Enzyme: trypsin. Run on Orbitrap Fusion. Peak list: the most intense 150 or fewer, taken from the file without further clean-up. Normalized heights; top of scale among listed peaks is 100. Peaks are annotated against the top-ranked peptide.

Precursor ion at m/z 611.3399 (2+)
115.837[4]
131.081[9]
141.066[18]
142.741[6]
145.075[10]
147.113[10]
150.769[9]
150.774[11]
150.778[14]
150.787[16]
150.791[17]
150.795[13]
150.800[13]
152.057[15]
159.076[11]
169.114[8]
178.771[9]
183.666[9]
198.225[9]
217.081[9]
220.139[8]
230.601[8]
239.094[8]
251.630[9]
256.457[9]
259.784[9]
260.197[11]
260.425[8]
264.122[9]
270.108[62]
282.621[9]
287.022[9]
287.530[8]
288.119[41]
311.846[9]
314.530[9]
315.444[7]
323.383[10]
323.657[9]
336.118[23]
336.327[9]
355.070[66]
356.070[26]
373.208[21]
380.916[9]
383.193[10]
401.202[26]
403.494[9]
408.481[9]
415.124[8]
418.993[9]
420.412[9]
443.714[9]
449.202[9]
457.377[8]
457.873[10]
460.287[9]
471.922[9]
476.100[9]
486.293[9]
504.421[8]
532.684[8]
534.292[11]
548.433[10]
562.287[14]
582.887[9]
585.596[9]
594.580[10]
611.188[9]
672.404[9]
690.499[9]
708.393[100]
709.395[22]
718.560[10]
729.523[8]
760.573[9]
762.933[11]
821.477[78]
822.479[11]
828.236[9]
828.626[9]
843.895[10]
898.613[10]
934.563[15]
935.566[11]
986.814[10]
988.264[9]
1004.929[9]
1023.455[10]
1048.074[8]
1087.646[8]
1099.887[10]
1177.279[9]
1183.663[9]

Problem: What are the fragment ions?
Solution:
147.113,y1 +K
260.197,y2 +L
708.393,y6
821.477,y7 +L
934.563,y8 +I
159.076,b2 +AS
288.119,b3 +E
401.202,b4 +I
141.066,b2-H2O
270.108,b3-H2O
383.193,b4-H2O
131.081,a2
373.208,a4
336.118,internal GYD
449.202,internal LGYD
709.395,y6 iso1
822.479,y7 iso1
935.566,y8 iso1

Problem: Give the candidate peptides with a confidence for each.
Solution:
  ASEILGYDLLK (confidence 99%)

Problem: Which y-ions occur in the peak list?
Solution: y1, y2, y6, y7 and y8.

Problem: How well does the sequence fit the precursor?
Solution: The mass error is 0.0 ppm, as the calculated m/z is 611.3399.

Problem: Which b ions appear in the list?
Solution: b2, b3 and b4.